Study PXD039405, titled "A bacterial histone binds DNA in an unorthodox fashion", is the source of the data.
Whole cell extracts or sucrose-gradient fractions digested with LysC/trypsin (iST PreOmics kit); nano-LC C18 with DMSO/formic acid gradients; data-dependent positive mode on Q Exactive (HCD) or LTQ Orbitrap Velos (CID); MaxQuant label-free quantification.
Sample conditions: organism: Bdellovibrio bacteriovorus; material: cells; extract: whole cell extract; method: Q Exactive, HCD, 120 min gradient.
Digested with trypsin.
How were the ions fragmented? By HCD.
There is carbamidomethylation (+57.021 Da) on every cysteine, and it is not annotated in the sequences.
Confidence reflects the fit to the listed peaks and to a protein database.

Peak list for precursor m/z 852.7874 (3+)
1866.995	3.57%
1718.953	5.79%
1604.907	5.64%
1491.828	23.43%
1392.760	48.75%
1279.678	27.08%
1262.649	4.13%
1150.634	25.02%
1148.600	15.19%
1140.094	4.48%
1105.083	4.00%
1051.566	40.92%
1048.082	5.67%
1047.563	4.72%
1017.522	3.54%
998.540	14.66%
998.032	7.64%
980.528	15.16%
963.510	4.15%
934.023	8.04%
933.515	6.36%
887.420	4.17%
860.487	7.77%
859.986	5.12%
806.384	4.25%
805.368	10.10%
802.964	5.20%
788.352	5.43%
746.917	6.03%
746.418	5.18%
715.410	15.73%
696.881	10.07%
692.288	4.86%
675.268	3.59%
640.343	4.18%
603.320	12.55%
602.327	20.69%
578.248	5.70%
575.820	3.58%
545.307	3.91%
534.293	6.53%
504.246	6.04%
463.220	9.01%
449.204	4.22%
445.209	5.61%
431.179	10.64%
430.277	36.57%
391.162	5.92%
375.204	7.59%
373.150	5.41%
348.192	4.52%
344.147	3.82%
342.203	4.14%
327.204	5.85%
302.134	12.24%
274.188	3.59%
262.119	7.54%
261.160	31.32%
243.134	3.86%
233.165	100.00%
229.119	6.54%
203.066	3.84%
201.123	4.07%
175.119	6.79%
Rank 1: FISDVEFNLVLEVAQHLGDGVVR
Assignment confidence: 0.99
PTMs: none
Calculated monoisotopic mass: 2555.3384 Da
Cleavages seen: 19 of 22
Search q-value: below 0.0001
From protein: ATP synthase subunit beta (atpD, Q6MGM7)
Protein positions: 36-58
Ions assigned:
  175.119 y1
  274.188 y2
  430.277 y4
  545.307 y5
  602.327 y6
  715.410 y7
  980.528 y9
  1051.566 y10
  1150.634 y11
  575.820 y11 2+
  1279.678 y12
  640.343 y12 2+
  1392.760 y13
  696.881 y13 2+
  1491.828 y14
  746.418 y14 2+
  1604.907 y15
  802.964 y15 2+
  1718.953 y16
  859.986 y16 2+
  933.515 y17 2+
  998.032 y18 2+
  1047.563 y19 2+
  1105.083 y20 2+
  1148.600 y21 2+
  261.160 b2
  348.192 b3
  463.220 b4
  963.510 y9-NH3
  1262.649 y12-NH3
  1140.094 y21-NH3 2+
  445.209 b4-H2O
  233.165 a2
  201.123 int(IS)
  203.066 int(SD)
  229.119 int(VE)
  243.134 int(LE)
  262.119 int(FN)
  302.134 int(SDV)
  327.204 int(NLV)
  342.203 int(VLE)
  344.147 int(DVE)
  373.150 int(EFN-H2O)
  375.204 int(FNL)
  391.162 int(EFN)
  431.179 int(SDVE)
  504.246 int(EFNL)
  746.917 y14 2+ 13C
  860.487 y16 2+ 13C
  934.023 y17 2+ 13C
  998.540 y18 2+ 13C